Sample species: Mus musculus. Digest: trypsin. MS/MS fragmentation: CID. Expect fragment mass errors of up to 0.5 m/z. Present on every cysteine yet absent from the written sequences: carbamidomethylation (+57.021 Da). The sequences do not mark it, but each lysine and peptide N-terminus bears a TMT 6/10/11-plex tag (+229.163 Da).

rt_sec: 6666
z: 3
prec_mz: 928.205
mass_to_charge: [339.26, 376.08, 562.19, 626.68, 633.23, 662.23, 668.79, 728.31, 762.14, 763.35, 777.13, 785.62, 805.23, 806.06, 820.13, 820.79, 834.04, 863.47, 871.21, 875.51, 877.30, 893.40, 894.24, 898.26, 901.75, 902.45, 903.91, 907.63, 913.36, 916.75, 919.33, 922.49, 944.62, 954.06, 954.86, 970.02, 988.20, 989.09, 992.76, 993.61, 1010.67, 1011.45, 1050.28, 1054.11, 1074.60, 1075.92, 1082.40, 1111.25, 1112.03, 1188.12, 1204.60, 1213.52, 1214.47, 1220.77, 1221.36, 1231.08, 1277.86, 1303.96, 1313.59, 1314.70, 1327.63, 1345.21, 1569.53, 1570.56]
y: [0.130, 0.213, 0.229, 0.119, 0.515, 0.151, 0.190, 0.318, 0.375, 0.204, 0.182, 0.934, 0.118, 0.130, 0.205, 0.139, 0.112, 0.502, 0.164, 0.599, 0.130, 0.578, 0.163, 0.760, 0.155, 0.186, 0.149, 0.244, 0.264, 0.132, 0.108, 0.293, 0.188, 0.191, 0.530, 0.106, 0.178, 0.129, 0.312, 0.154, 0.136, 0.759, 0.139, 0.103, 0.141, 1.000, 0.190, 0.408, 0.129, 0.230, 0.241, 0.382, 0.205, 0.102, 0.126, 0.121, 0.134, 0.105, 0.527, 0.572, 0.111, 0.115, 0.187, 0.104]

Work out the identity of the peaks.
376.08 = y1, 562.19 = y2, 633.23 = y3, 762.14 = y4, 875.51 = y5, 1213.52 = y8, 1327.63 = y9, 820.13 = y12²⁺, 1082.40 = y17²⁺, 1220.77 = y19²⁺, 877.30 = b5, 728.31 = b11²⁺, 785.62 = b12²⁺, 834.04 = b13²⁺, 898.26 = b14²⁺, 954.86 = b15²⁺, 1011.45 = b16²⁺, 1075.92 = b17²⁺, 1111.25 = b18²⁺, 1204.60 = b19²⁺, 1214.47 = y8+i

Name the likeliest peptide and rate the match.
LNYTRPGLPTLNPQLLEAWK
ID confidence: 0.99
Competing matches: none

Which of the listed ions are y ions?
y1, y2, y3, y4, y5, y8, y9, y12, y17 and y19.

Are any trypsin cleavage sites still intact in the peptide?
There are none.

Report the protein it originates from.
Zinc finger protein 512B (Zfp512b, B7ZCR6), residues 699 to 718.